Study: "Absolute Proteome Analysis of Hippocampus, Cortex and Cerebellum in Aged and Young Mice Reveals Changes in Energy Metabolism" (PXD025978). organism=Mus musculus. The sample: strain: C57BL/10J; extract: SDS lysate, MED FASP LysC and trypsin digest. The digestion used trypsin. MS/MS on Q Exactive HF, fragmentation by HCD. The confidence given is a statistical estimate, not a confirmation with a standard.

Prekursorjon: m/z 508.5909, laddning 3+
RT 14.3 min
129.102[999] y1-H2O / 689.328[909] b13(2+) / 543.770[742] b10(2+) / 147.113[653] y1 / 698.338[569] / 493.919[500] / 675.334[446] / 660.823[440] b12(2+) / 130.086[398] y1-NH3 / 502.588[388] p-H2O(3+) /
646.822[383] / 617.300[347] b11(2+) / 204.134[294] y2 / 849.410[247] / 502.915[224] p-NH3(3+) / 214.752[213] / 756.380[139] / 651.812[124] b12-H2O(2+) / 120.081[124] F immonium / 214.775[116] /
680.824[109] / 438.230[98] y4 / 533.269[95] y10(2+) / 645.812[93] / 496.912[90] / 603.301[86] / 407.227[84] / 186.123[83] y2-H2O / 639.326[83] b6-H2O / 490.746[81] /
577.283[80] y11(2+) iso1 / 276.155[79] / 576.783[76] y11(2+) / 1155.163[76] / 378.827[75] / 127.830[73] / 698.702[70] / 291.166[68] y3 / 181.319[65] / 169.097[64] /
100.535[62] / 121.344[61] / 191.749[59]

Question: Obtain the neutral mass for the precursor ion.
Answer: Subtract 1.00728 from the m/z and multiply the result by 3: 1522.751 Da.

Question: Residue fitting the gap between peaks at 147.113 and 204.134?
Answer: The spacing of 57.021 matches glycine (G), whose residue mass is 57.021.

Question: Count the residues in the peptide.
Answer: Residue count: 14.

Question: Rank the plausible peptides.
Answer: TNRSPTRGSEFSGK
ID confidence: 99%

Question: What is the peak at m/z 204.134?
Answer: The ion y2 accounts for m/z 204.134: the last 2 residues (GK), charge 1+.

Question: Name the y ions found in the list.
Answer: y1, y2, y3, y4, y10 and y11.

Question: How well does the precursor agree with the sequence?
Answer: Error +1.3 ppm vs. calculated m/z 508.5902.

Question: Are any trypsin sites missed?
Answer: Yes; the enzyme missed 2, after R3 and R7.